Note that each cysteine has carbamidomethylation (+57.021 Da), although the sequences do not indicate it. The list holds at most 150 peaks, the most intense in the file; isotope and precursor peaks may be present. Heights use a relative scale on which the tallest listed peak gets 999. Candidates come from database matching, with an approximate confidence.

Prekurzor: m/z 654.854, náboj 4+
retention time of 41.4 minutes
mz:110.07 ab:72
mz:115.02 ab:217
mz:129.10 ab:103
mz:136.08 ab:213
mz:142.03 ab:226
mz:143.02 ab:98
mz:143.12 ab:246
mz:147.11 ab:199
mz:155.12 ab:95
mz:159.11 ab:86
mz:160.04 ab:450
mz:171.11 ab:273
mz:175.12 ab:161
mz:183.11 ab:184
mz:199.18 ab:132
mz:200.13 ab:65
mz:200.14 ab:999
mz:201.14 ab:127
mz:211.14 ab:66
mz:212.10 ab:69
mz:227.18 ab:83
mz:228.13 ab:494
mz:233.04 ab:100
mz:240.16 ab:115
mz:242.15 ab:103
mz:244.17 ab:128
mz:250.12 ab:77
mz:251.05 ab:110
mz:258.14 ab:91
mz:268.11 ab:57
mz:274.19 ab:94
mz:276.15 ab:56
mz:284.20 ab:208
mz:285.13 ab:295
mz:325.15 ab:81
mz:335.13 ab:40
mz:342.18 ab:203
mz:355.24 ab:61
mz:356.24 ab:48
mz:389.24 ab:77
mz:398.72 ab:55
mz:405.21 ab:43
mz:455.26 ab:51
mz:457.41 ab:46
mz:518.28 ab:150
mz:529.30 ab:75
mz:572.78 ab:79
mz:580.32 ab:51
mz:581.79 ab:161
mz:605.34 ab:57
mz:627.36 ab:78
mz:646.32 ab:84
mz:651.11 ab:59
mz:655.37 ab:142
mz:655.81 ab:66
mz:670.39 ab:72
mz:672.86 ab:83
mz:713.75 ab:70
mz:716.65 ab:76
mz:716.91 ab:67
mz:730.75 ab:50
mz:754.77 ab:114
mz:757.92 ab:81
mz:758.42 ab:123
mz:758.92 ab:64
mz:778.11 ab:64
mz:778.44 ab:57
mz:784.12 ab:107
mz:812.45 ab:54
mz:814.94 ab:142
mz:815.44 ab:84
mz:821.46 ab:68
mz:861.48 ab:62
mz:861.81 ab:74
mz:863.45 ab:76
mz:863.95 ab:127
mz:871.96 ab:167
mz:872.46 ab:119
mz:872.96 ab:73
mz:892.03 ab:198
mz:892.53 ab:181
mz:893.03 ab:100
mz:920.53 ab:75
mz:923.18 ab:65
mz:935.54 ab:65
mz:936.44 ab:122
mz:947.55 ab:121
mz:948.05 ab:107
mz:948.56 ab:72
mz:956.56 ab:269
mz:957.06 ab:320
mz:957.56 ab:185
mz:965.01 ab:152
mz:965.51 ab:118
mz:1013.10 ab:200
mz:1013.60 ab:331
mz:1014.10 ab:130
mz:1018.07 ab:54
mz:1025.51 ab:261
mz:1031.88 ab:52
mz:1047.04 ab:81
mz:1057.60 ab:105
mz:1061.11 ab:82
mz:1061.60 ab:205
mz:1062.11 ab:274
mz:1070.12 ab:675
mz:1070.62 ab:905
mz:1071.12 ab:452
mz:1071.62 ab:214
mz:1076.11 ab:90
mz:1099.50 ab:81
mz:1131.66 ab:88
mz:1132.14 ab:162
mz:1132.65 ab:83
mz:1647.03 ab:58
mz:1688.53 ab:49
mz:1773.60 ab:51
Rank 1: AVLLQYSVNNGITWHVIAQHQPK, 0.98
Theoretical neutral mass: 2615.3972 Da | Share of listed intensity explained: 20% | Order not fixed by the main ion series: A1-V2, L4-Y6, S7-V8, G11-I12, T13-W14, I17-Q21
Fragment annotation:
110.07: imm. H
129.10: y1-H2O
136.08: imm. Y
143.12: a2
147.11: y1
171.11: b2
244.17: y2
284.20: b3
355.24: int(LLQ)
405.21: int(LQY)
529.30: y9^2+
670.39: b6-H2O
672.86: y11^2+
757.92: y13^2+
758.42: y13^2+ iso1
758.92: y13^2+ iso2
814.94: y14^2+
815.44: y14^2+ iso1
821.46: y7
863.45: y15-NH3^2+
863.95: y15-NH3^2+ iso1
871.96: y15^2+
872.46: y15^2+ iso1
872.96: y15^2+ iso2
920.53: y8
965.01: y17^2+
965.51: y17^2+ iso1
1057.60: y9

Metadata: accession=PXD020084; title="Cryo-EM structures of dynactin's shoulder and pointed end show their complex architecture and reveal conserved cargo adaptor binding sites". Sample species: Homo sapiens. Structural study of the dynactin complex combining cryo-EM with crosslinking mass spectrometry to build models of the shoulder and pointed end. Purified dynactin was crosslinked with BS3, digested, and crosslinked peptides were enriched by strong cation exchange and size exclusion chromatography fractionation before LC-MS/MS; crosslinks support subunit assignment. Conditions of this sample: run type: fraction series; material: purified dynactin complex from brain; treatment: BS3 crosslinking; dose: 1.5 mM BS3; time: 2 hours crosslinking at 4 °C; extract: peptide size exclusion crosslink enrichment; fraction: SEC fraction 10. For digestion, trypsin was used. The mass spectrometer was Orbitrap Fusion Lumos.